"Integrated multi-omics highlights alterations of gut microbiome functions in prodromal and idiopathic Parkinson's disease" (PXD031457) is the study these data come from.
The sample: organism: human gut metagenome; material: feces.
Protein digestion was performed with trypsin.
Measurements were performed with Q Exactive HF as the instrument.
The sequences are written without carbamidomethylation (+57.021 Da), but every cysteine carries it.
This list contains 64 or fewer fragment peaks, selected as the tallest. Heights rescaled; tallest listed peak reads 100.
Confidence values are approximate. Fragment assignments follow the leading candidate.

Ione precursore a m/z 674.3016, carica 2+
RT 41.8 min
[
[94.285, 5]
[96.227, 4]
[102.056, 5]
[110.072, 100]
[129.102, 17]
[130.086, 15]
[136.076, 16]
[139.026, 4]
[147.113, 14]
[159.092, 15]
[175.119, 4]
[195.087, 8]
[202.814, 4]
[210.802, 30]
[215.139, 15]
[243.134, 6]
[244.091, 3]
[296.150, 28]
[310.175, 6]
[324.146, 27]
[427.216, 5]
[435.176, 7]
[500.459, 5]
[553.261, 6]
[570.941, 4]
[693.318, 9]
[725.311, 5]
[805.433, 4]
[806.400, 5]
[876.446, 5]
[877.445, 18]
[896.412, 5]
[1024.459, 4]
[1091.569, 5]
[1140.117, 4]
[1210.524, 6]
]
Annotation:
- immonium E, 102.056
- immonium H, 110.072
- y1-18, 129.102
- y1-17, 130.086
- immonium Y, 136.076
- y1, 147.113
- immonium W, 159.092
- internal DQ, 244.091
- a2, 296.150
- y2, 310.175
- b2, 324.146
- b3-18, 435.176
- y4, 553.261
- y6, 725.311
- y9, 1024.459
Candidate sequences:
1) HWEAVGDDQYK - 0.99
Modifications: none
Theoretical neutral mass: 1346.5891 Da
Precursor mass error: -0.4 ppm
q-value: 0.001
Neutral mass: 1346.589 Da